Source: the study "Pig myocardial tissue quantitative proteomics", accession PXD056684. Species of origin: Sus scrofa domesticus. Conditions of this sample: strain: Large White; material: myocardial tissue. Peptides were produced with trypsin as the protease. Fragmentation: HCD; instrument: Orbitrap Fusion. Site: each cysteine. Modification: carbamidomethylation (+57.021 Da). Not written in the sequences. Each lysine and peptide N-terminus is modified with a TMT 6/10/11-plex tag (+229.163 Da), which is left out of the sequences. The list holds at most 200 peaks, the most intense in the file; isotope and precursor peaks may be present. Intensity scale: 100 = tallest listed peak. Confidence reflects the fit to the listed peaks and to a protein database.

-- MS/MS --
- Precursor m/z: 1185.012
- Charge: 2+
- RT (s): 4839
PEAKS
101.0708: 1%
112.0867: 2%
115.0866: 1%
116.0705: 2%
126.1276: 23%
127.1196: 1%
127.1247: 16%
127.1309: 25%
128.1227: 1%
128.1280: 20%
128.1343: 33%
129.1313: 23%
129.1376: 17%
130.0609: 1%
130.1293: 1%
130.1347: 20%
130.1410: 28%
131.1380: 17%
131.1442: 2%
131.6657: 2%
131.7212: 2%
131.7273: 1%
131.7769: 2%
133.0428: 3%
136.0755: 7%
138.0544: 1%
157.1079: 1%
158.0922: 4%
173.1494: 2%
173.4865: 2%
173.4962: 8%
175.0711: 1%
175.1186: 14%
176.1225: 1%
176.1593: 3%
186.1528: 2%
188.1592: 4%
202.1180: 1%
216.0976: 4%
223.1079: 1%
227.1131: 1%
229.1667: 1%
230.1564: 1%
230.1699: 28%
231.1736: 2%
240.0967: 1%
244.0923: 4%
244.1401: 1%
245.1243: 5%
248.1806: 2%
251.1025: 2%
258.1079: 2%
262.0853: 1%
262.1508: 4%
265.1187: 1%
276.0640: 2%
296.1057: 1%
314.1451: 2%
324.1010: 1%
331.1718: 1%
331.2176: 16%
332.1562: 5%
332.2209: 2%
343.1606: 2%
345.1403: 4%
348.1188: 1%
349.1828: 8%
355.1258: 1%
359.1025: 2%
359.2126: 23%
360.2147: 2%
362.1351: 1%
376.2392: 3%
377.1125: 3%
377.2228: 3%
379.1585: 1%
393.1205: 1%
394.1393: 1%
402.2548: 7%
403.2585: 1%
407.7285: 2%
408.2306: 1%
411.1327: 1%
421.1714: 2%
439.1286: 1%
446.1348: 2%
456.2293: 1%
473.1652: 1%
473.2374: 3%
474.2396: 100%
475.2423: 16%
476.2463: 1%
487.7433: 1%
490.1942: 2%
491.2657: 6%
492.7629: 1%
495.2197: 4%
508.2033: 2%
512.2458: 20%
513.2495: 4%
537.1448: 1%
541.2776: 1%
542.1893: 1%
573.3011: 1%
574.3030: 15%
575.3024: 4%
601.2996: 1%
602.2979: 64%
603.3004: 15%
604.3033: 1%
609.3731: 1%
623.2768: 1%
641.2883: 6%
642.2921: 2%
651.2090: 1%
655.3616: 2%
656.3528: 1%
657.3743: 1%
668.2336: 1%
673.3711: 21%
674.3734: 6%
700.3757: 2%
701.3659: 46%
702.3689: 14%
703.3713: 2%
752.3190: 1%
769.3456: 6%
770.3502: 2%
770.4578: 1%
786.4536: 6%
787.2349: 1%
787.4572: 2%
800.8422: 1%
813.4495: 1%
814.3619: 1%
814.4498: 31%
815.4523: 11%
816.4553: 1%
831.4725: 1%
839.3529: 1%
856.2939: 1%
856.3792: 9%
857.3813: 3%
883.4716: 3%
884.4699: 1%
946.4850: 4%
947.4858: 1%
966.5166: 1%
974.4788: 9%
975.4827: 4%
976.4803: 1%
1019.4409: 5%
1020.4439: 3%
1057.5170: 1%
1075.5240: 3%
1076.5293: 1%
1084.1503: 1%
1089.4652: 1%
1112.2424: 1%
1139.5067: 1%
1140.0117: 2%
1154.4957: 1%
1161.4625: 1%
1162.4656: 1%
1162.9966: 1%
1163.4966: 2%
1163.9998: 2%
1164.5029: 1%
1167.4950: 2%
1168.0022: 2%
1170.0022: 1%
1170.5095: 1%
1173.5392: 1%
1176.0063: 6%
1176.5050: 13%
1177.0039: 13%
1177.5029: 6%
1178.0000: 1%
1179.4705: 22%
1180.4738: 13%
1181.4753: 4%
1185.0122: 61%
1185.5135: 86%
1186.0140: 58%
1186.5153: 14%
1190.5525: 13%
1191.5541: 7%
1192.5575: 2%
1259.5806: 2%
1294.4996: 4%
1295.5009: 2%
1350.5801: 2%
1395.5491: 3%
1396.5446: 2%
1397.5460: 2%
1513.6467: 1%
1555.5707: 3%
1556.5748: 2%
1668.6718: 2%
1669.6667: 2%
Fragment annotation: y1 +R (175.12) | y2 +S (262.15) | y3 +S (349.18) | y4 +Y (512.25) | y5 +E (641.29) | y6 +Q (769.35) | y7 +S (856.38) | y8 +Y (1019.44) | y9 +C (1179.47) | y10 +D (1294.50) | y11 +T (1395.55) | y12 +C (1555.57) | y13 +L (1668.67) | b1 +E (359.21) | b2 +D (474.24) | b3 +Q (602.30) | b4 +V (701.37) | b5 +L (814.45) | b6 +C (974.48) | b7 +T (1075.52) | b8 +D (1190.55) | b9 +C (1350.58) | b10 +Y (1513.65) | y1-H2O (157.11) | y1-NH3 (158.09) | y2-H2O (244.14) | y2-NH3 (245.12) | y3-H2O (331.17) | y3-NH3 (332.16) | y4-NH3 (495.22) | y5-H2O (623.28) | y6-NH3 (752.32) | y7-NH3 (839.35) | y9-H2O (1161.46) | b2-H2O (456.23) | b7-H2O (1057.52) | a1 (331.22) | a3 (574.30) | a4 (673.37) | a5 (786.45) | a6 (946.49) | p-H2O++ (1176.01) | p-NH3++ (1176.51) | p++ (1185.01) | SS internal (175.07) | SQ internal (216.10) | YS-CO internal (223.11) | QE-H2O internal (240.10) | DQ internal (244.09) | YS internal (251.10) | QE internal (258.11) | CT internal (262.09) | DC internal (276.06) | CY-CO internal (296.11) | CY internal (324.10) | DQV internal (343.16) | SQE internal (345.14) | CTD-H2O internal (359.10) | CTD internal (377.11) | YSQ internal (379.16) | CYS-H2O internal (393.12) | CYS internal (411.13) | QEY internal (421.17) | DCY internal (439.13) | LCTD internal (490.19) | YSQE internal (508.20) | CTDC internal (537.14) | immonium Q (101.07) | immonium R-NH3 (112.09) | immonium C(cam) (133.04) | immonium Y (136.08) | whole tag (230.17) | reporter (126.13) | reporter (127.12) | reporter (127.12) | reporter (127.13) | reporter (128.12) | reporter (128.13) | reporter (128.13) | reporter (129.13) | reporter (129.14) | reporter (130.13) | reporter (130.13) | reporter (130.14) | reporter (131.14) | reporter (131.14) | y1 M+1 (176.12) | whole tag M+1 (231.17) | a1 M+1 (332.22) | b1 M+1 (360.21) | b2 M+1 (475.24) | b2 M+2 (476.25) | y4 M+1 (513.25) | a3 M+1 (575.30) | b3 M+1 (603.30) | b3 M+2 (604.30) | y5 M+1 (642.29) | a4 M+1 (674.37) | b4 M+1 (702.37) | b4 M+2 (703.37) | y6 M+1 (770.35) | a5 M+1 (787.46) | b5 M+1 (815.45) | b5 M+2 (816.46) | y7 M+1 (857.38) | a6 M+1 (947.49) | b6 M+1 (975.48) | b6 M+2 (976.48) | y8 M+1 (1020.44) | b7 M+1 (1076.53) | y9-H2O M+1 (1162.47) | p-NH3++ M+1 (1177.00) | p-NH3++ M+2 (1177.50) | p-NH3++ M+3 (1178.00) | y9 M+1 (1180.47) | y9 M+2 (1181.48) | p++ M+1 (1185.51) | p++ M+2 (1186.01) | p++ M+3 (1186.52) | b8 M+1 (1191.55) | b8 M+2 (1192.56) | y10 M+1 (1295.50) | y11 M+1 (1396.54) | y11 M+2 (1397.55) | y12 M+1 (1556.57) | y13 M+1 (1669.67)
Leading candidate: EDQVLCTDCYSQEYSSR (confident)
Mods: only the fixed ones
Monoisotopic mass: 2368.0150 Da
Matched intensity: 91%
Order taken from the database: none